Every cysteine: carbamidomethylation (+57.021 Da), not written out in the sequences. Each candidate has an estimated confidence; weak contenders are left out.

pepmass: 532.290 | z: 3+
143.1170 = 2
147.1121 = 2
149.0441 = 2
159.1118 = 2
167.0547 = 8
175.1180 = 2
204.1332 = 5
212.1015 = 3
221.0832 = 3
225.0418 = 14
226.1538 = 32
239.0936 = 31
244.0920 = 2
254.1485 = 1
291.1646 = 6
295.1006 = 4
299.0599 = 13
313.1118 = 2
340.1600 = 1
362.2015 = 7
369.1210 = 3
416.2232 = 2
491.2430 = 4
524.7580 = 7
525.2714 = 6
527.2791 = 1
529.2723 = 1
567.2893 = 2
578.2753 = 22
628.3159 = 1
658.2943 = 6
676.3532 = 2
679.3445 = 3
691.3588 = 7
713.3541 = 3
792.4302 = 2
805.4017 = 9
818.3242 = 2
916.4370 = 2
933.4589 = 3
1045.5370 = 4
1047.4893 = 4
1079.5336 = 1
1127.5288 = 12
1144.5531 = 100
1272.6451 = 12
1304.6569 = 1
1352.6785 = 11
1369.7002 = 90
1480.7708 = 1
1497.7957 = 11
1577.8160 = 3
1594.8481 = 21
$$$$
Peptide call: PKPKPNQNLSEASGK
ID confidence: 0.99
PTMs: none; Formula: C68H115N21O23; Monoisotopic mass: 1593.8475 Da; Bond coverage: 13 of 14; Precursor neutral mass: 1593.848 Da
Peak labels:
147.11	y1
204.13	y2
212.10	internal PN
226.15	b2
291.16	y3
340.16	internal PNQ
362.20	y4
491.24	y5
567.29	internal PNQNL
578.28	y6
628.32	y12-NH3(2+)
676.35	y13-H2O(2+)
679.34	internal PKPNQN
691.36	y7
805.40	y8
916.44	y9-NH3
933.46	y9
1127.53	y11-NH3
1144.55	y11
1272.65	y12
1352.68	y13-NH3
1369.70	y13
1480.77	y14-NH3
1497.80	y14
1594.85	precursor

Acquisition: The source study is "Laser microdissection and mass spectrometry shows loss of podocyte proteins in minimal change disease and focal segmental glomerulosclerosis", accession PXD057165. The sample under study is from Homo sapiens. Sample details: material: kidney glomeruli (laser-microdissected, FFPE biopsy); clinical group: control (time zero kidney transplant). The digest was prepared with trypsin. Instrument | Q Exactive.